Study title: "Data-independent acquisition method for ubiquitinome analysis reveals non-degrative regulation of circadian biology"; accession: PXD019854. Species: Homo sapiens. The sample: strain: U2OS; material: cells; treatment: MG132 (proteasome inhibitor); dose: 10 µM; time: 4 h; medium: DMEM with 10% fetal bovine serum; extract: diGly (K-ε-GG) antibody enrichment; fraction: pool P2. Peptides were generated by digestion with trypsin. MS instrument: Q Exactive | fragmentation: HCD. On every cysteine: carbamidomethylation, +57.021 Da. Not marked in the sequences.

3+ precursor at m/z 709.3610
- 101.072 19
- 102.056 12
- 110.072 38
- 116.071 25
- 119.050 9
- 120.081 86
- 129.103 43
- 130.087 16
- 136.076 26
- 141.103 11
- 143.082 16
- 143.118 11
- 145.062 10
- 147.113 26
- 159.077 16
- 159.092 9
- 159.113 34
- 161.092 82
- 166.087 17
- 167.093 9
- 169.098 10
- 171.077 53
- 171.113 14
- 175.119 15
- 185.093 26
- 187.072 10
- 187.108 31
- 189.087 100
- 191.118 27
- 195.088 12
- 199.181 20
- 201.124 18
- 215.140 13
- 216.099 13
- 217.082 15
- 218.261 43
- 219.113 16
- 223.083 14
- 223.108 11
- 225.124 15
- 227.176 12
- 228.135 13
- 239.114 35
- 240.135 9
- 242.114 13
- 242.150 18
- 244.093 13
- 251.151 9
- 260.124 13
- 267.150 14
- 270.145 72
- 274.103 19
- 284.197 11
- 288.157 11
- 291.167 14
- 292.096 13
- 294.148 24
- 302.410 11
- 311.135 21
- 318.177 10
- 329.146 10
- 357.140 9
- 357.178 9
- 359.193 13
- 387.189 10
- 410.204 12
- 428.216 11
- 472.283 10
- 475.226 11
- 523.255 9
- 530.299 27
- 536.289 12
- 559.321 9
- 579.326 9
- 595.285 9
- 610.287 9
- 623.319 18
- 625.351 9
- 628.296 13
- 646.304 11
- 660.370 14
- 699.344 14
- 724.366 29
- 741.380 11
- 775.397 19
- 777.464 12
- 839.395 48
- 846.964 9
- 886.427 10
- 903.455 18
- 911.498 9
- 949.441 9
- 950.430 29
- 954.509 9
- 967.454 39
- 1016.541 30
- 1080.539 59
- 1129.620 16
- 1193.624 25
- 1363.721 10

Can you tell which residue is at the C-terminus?
Residue: lysine (K).

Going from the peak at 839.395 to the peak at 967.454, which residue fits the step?
That is a gap of 128.059, so it matches glutamine (Q) (residue mass 128.059).

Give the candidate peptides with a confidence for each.
1. TSVSATSEGLLLQDTSK[+114.0429]M[+15.9949]K: 99%

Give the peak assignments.
147.11 y1, 294.15 y2, 536.29 y3, 623.32 y4, 724.37 y5, 839.40 y6, 967.45 y7, 1080.54 y8, 1193.62 y9, 1363.72 y11, 189.09 b2, 288.16 b3, 129.10 y1-H2O, 130.09 y1-NH3, 559.32 y4-CH4SO, 660.37 y5-CH4SO, 775.40 y6-CH4SO, 903.46 y7-CH4SO, 949.44 y7-H2O, 950.43 y7-NH3, 475.23 y7-H2O²⁺, 1016.54 y8-CH4SO, 1129.62 y9-CH4SO, 171.08 b2-H2O, 270.15 b3-H2O, 357.18 b4-H2O, 428.22 b5-H2O, 161.09 a2, 242.11 int(SAT-H2O), 260.12 int(SAT), 274.10 int(SEG), 284.20 int(GLL), 359.19 int(VSAT), 387.19 int(SEGL), 101.07 imm. Q, 102.06 imm. E

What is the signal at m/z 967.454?
m/z 967.454 is assigned as y7, that is, the last 7 residues (QDTSKMK), charge 1+.

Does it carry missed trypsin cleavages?
No, none.